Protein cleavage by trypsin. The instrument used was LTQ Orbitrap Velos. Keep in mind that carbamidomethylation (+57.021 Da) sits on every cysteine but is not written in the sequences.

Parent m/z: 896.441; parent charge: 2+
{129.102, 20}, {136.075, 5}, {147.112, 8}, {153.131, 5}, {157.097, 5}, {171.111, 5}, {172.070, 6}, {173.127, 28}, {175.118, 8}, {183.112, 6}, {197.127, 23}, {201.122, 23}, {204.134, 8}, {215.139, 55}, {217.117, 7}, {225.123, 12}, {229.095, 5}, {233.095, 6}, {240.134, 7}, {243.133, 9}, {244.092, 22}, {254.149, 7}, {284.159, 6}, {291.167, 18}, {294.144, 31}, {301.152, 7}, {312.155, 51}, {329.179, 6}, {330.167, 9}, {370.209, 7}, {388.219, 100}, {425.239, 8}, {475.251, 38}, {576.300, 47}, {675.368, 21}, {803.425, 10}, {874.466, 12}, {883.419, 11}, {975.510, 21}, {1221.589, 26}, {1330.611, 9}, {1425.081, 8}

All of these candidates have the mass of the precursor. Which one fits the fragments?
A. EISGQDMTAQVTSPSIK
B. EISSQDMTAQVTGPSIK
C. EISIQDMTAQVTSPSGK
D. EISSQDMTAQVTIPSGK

The answer is C. Matched ions (b and y): 3 for A, 3 for B, 13 for C and 6 for D.

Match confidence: near certain
Peak labels: [(147.112, "y1"), (204.134, "y2"), (291.167, "y3"), (388.219, "y4"), (475.251, "y5"), (576.300, "y6"), (675.368, "y7"), (803.425, "y8"), (874.466, "y9"), (975.510, "y10"), (1221.589, "y12"), (243.133, "b2"), (330.167, "b3"), (129.102, "y1-18"), (370.209, "y4-18"), (225.123, "b2-18"), (312.155, "b3-18"), (425.239, "b4-18"), (215.139, "a2"), (173.127, "int IS-28"), (183.112, "int IS-18"), (201.122, "int IS"), (233.095, "int MT"), (244.092, "int QD"), (301.152, "int TAQ"), (329.179, "int SIQ")]